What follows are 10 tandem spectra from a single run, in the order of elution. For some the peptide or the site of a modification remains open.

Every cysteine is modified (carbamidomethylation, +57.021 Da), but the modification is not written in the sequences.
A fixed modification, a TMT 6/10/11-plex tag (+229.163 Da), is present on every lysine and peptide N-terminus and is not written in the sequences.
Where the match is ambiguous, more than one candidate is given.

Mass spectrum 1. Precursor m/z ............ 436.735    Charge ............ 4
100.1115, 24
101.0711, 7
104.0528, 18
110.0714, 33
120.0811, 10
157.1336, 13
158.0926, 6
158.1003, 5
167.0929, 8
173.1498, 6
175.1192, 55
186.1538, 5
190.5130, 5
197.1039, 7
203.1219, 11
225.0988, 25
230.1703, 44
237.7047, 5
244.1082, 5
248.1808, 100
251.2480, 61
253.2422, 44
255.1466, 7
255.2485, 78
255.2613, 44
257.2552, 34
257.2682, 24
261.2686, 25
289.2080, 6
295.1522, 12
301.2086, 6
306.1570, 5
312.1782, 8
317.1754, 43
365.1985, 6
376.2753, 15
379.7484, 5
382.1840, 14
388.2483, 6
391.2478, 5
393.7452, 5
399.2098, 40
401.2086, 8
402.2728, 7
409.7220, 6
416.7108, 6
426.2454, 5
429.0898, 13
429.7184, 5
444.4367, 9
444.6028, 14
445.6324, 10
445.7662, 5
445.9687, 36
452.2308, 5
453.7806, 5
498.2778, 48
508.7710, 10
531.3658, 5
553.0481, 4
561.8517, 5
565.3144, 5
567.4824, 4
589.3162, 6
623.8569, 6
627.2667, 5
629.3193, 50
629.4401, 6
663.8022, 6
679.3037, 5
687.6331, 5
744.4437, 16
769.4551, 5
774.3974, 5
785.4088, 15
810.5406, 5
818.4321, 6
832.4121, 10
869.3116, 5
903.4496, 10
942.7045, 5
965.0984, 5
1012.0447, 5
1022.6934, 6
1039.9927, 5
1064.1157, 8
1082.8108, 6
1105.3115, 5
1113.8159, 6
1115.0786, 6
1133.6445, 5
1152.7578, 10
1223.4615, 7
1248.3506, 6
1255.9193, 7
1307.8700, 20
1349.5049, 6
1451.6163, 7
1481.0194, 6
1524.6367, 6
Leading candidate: LAQSSGWGVMVSHR (0.90)
Fragment ions:
- y1 +R, 175.1192
- y2 +H, 312.1782
- y3 +S, 399.2098
- y4 +V, 498.2778
- y5 +M, 629.3193
- y7 +GV, 785.4088
- y1-NH3, 158.0926
- y2-NH3, 295.1522
- y3-NH3, 382.1840
- y5-H2O^2, 306.1570
- Q immonium, 101.0711
- M immonium, 104.0528
- H immonium, 110.0714
- intact tag, 230.1703

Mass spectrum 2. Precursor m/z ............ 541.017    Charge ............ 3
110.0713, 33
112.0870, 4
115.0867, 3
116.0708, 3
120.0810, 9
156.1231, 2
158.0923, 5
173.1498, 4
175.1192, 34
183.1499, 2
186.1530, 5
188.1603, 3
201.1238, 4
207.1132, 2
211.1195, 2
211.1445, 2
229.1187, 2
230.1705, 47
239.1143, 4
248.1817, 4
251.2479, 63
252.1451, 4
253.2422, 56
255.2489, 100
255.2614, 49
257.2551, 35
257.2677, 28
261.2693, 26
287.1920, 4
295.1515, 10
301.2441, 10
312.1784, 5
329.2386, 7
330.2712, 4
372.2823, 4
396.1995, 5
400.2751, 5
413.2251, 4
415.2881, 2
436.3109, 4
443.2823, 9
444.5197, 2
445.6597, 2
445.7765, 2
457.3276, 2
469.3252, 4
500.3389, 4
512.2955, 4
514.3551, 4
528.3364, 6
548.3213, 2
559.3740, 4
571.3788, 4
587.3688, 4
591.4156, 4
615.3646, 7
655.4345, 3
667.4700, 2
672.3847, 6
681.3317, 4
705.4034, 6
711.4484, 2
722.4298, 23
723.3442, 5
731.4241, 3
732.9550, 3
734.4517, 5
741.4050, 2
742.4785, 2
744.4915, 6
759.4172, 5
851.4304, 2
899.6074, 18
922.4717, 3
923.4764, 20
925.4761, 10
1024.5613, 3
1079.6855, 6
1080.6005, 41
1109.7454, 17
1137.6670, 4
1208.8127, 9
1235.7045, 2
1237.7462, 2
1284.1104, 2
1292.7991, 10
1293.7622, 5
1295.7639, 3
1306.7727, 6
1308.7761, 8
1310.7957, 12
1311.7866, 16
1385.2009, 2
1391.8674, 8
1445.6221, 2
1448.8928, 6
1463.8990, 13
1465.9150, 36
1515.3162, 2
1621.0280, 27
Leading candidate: VNVKPLVTHR (0.99)
Fragment ions:
- y1 +R, 175.1192
- y2 +H, 312.1784
- y3 +T, 413.2251
- y3^2, 207.1132
- y4 +V, 512.2955
- y6 +PL, 722.4298
- y7 +K, 1079.6855
- y9 +NV, 1292.7991
- b1 +V, 329.2386
- b2 +N, 443.2823
- b4 +VK, 899.6074
- b6 +PL, 1109.7454
- b7 +V, 1208.8127
- b8^2 +T, 655.4345
- y1-NH3, 158.0923
- y2-NH3, 295.1515
- y3-NH3, 396.1995
- y6-NH3, 705.4034
- a1, 301.2441
- a2, 415.2881
- a3, 514.3551
- precursor, 1621.0280
- int. PLVTH, 548.3213
- int. NVK, 571.3788
- int. VKPL, 667.4700
- H immonium, 110.0713
- R-NH3 immonium, 112.0870
- intact tag, 230.1705

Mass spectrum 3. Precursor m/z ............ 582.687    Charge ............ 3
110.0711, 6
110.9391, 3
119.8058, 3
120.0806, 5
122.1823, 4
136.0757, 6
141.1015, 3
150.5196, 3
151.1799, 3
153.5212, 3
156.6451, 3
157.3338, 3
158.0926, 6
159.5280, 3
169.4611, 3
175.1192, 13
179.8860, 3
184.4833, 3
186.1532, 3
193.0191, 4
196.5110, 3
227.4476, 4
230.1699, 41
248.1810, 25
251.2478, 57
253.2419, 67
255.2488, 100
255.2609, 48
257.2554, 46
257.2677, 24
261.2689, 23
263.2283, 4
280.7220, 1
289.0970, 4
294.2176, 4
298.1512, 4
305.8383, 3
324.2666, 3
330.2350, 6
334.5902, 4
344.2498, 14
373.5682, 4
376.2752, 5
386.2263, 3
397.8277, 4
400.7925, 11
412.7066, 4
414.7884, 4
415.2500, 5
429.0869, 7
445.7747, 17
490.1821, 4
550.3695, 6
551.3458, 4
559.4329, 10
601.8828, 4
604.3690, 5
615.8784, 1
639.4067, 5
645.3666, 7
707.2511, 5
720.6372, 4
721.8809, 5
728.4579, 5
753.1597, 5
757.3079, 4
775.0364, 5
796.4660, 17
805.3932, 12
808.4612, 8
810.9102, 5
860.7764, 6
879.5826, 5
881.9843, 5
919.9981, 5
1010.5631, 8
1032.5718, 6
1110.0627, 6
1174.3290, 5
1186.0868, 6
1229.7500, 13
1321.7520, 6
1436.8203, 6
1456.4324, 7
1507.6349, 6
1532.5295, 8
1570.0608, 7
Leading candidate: KQLLCGAAIGTR (0.60)
Fragment ions:
- y1 +R, 175.1192
- y7, 645.3666
- y8 +C, 805.3932
- b1^2 +K, 294.2176
- b3^2 +QL, 414.7884
- b5^2 +LC, 551.3458
- b7 +GA, 1229.7500
- y1-NH3, 158.0926
- a1, 559.4329
- intact tag, 230.1699

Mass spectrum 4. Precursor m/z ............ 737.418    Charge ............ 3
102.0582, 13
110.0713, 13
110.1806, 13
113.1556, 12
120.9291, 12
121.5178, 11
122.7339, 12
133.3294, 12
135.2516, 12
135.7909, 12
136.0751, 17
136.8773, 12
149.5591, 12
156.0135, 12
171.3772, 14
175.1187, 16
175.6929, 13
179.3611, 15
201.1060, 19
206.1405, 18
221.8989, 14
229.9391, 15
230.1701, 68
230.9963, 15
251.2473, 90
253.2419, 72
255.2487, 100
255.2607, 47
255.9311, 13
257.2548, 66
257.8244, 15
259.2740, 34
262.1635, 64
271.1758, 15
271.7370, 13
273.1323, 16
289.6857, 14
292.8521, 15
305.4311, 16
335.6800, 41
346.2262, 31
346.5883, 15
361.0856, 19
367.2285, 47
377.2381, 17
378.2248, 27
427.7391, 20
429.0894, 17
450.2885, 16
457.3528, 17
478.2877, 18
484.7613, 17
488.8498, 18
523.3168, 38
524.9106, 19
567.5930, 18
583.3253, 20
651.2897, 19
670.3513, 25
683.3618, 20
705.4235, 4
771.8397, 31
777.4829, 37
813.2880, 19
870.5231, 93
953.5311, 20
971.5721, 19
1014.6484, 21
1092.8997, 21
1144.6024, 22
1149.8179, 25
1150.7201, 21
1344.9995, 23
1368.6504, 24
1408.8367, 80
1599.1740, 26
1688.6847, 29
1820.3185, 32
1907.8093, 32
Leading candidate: HVGM(ox)IAGGTGITPMLQLIR (0.90)
Fragment ions:
- y1 +R, 175.1187
- y7, 870.5231
- y8 +T, 971.5721
- b1 +H, 367.2285
- b3 +VG, 523.3168
- b3^2, 262.1635
- b4 +M(ox), 670.3513
- b4^2, 335.6800
- b6^2 +IA, 427.7391
- b8^2 +GG, 484.7613
- y2-NH3, 271.1758
- int. PMLQL, 583.3253
- H immonium, 110.0713
- intact tag, 230.1701

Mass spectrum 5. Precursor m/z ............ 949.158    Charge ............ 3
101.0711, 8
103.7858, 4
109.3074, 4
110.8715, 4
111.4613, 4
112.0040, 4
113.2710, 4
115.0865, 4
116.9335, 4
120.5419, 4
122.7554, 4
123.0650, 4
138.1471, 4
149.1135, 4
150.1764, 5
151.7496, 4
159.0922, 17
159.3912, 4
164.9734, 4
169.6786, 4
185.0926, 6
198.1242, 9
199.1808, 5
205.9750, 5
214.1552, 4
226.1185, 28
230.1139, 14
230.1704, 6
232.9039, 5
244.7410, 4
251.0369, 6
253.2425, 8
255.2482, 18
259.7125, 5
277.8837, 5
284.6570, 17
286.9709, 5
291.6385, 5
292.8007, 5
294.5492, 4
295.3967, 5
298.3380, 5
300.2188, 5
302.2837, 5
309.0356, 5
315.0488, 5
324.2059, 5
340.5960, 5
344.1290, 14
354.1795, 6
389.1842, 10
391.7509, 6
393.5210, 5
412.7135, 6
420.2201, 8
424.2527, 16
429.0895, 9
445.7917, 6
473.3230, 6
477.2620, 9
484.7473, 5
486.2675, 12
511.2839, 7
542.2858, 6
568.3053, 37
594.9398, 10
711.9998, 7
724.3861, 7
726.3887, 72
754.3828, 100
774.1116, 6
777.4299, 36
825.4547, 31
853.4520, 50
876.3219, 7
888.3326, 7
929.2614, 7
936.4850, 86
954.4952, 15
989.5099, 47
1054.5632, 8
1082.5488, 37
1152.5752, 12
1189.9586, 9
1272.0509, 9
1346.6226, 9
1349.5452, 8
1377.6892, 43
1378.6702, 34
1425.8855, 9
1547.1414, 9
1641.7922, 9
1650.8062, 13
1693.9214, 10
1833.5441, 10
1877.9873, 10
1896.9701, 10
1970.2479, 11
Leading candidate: GHSGWVTQIATTPQYPDMILSASR (0.99)
Fragment ions:
- y4, 420.2201
- y7 +MIL, 777.4299
- y9 +PD, 989.5099
- y10 +Y, 1152.5752
- y12 +PQ, 1377.6892
- y15 +ATT, 1650.8062
- b2 +GH, 424.2527
- b3 +S, 511.2839
- b4 +G, 568.3053
- b4^2, 284.6570
- b5 +W, 754.3828
- b6 +V, 853.4520
- b7 +T, 954.4952
- b8 +Q, 1082.5488
- y2-NH3^2, 123.0650
- b7-H2O, 936.4850
- a5, 726.3887
- a6, 825.4547
- a8, 1054.5632
- int. PQ-CO, 198.1242
- int. PQ, 226.1185
- int. TQ, 230.1139
- int. PDM, 344.1290
- int. PQY, 389.1842
- Q immonium, 101.0711
- W immonium, 159.0922
- intact tag, 230.1704

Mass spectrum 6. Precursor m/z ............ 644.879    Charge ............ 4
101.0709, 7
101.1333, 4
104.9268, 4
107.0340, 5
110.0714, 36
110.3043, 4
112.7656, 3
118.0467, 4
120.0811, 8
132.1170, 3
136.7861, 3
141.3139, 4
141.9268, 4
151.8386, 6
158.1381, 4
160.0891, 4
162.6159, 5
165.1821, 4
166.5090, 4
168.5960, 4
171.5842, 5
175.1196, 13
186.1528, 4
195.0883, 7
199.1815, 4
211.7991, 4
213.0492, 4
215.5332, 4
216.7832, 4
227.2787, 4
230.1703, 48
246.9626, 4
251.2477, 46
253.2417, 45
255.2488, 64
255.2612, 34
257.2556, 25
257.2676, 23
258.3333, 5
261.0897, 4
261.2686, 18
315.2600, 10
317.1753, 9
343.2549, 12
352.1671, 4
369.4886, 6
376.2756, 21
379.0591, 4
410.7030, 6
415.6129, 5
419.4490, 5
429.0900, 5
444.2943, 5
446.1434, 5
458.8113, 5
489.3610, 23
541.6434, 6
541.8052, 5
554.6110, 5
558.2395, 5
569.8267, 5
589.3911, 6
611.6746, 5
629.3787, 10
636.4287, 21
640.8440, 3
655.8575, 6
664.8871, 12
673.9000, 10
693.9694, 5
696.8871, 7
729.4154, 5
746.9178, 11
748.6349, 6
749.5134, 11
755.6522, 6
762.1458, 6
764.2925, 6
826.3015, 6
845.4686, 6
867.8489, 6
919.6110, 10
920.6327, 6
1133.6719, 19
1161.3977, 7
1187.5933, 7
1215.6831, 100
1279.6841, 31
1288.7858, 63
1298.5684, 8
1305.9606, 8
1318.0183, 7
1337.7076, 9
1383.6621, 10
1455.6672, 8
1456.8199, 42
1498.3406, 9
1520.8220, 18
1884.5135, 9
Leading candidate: LKGEM(ox)MDLQHGLLFLK (0.65); alternatively LKGEMM(ox)DLQHGLLFLK (0.30)
The peaks do not settle the modification site.
Fragment ions, assuming the first:
- y1 +K, 376.2756
- y2 +L, 489.3610
- y3 +F, 636.4287
- y4 +L, 749.5134
- y6 +GL, 919.6110
- b1 +L, 343.2549
- b7, 1279.6841
- b8^2 +L, 696.8871
- b9 +Q, 1520.8220
- b7-CH4SO, 1215.6831
- b9-CH4SO, 1456.8199
- a1, 315.2600
- Q immonium, 101.0709
- H immonium, 110.0714
- F immonium, 120.0811
- intact tag, 230.1703

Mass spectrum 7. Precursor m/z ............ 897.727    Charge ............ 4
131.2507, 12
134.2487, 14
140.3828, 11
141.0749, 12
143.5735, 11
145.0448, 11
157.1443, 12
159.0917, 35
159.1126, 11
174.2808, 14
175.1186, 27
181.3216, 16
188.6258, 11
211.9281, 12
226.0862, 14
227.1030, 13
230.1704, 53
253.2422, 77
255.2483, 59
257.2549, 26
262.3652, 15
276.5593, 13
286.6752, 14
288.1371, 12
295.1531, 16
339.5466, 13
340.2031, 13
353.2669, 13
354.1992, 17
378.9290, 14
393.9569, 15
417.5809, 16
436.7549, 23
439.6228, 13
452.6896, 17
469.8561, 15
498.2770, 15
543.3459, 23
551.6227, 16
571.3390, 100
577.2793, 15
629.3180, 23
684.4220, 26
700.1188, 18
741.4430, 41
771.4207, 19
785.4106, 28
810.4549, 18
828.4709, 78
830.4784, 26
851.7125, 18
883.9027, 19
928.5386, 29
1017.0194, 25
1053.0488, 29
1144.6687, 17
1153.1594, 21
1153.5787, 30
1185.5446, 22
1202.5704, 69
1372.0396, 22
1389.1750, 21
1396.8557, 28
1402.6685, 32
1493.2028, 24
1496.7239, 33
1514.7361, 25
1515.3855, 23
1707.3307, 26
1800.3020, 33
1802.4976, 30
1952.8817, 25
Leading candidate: VNQIGSVTESIQACKLAQSSGWGVMVSHR (0.90)
Fragment ions:
- y1 +R, 175.1186
- y4 +VSH, 498.2770
- y5 +M, 629.3180
- y7 +GV, 785.4106
- y11, 1202.5704
- y14 +LAQ, 1514.7361
- b3 +VNQ, 571.3390
- b4 +I, 684.4220
- b5 +G, 741.4430
- b6 +S, 828.4709
- y2-NH3, 295.1531
- y11-NH3, 1185.5446
- a3, 543.3459
- int. GVM, 288.1371
- W immonium, 159.0917
- intact tag, 230.1704

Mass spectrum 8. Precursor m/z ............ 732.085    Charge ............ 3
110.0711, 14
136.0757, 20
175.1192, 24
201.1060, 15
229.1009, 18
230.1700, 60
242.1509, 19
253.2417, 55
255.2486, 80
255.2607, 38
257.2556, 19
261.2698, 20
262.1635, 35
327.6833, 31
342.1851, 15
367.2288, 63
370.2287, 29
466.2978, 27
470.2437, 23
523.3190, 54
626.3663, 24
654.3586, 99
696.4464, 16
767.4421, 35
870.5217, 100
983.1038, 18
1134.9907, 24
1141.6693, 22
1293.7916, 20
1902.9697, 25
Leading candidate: HVGMIAGGTGITPMLQLIR (0.90)
Fragment ions:
- y1 +R, 175.1192
- y7, 870.5217
- y10 +GIT, 1141.6693
- b1 +H, 367.2288
- b2 +V, 466.2978
- b3 +G, 523.3190
- b3^2, 262.1635
- b4 +M, 654.3586
- b4^2, 327.6833
- b5 +I, 767.4421
- a4, 626.3663
- int. PM-CO, 201.1060
- int. PM, 229.1009
- int. LQ, 242.1509
- int. PML, 342.1851
- int. PMLQ, 470.2437
- H immonium, 110.0711
- intact tag, 230.1700

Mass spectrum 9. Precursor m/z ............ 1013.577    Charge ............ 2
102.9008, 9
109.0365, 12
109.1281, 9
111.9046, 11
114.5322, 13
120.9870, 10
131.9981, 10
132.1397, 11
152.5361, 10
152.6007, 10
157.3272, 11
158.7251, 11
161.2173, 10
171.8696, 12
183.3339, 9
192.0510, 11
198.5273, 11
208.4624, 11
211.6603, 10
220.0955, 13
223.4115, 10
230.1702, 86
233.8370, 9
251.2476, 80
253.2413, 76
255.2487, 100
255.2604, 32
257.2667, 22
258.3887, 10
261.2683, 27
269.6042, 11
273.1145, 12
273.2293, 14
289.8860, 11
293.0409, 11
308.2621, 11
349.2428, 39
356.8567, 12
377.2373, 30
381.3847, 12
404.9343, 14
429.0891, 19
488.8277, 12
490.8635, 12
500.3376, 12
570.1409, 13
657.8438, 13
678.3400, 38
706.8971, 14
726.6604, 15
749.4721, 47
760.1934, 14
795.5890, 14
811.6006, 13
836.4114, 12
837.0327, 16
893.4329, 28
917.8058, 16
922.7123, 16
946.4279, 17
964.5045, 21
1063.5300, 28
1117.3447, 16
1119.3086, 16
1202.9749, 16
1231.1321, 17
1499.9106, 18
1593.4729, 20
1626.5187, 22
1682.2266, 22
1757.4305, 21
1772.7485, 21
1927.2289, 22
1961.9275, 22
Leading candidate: FWDASGVALTPLYK (0.90)
Fragment ions:
- y4, 749.4721
- b1 +F, 377.2373
- b3 +WD, 678.3400
- b5 +AS, 836.4114
- b6 +G, 893.4329
- b8 +VA, 1063.5300
- a1, 349.2428
- intact tag, 230.1702

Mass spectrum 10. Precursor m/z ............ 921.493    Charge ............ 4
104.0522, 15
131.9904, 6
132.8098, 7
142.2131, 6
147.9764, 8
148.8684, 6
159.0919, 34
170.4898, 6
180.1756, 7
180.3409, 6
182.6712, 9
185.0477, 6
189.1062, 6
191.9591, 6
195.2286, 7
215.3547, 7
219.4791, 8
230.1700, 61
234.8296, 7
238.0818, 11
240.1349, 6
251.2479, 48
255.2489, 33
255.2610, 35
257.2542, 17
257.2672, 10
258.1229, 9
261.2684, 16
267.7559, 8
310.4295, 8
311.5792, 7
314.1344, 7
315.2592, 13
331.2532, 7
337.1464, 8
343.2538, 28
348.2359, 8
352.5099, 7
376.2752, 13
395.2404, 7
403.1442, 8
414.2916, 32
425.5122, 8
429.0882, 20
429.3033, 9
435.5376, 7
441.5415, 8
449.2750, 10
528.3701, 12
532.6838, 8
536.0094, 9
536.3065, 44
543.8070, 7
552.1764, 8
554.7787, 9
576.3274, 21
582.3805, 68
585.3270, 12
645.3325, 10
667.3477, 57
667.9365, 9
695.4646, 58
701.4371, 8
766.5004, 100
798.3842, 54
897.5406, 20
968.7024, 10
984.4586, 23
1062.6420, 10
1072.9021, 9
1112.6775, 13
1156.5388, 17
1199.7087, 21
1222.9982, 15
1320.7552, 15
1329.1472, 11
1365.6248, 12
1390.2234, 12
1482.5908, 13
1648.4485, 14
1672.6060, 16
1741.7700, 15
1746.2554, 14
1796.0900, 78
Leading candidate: IAPAIAMGNTVVAKPSEMTSVTAWMMCK (0.90)
Fragment ions:
- y1 +K, 376.2752
- y2 +C, 536.3065
- y3 +M, 667.3477
- y4 +M, 798.3842
- y5 +W, 984.4586
- y7 +TA, 1156.5388
- b1 +I, 343.2538
- b2 +A, 414.2916
- b4 +PA, 582.3805
- b5 +I, 695.4646
- b6 +A, 766.5004
- b7 +M, 897.5406
- b14, 1796.0900
- a1, 315.2592
- int. APA, 240.1349
- int. AW, 258.1229
- int. PSE, 314.1344
- int. AK, 429.3033
- int. VAK, 528.3701
- M immonium, 104.0522
- W immonium, 159.0919
- intact tag, 230.1700

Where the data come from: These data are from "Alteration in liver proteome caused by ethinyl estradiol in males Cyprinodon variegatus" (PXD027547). Material from Cyprinodon variegatus was analysed. Conditions of this sample: run type: fraction series; material: liver; sex: male; TMT mix: 5 ethinyl estradiol 100 ng/L pools and 5 solvent control (DMSO) pools; time: 7 days exposure. Cleavage enzyme: trypsin. MS used: LTQ Orbitrap Elite.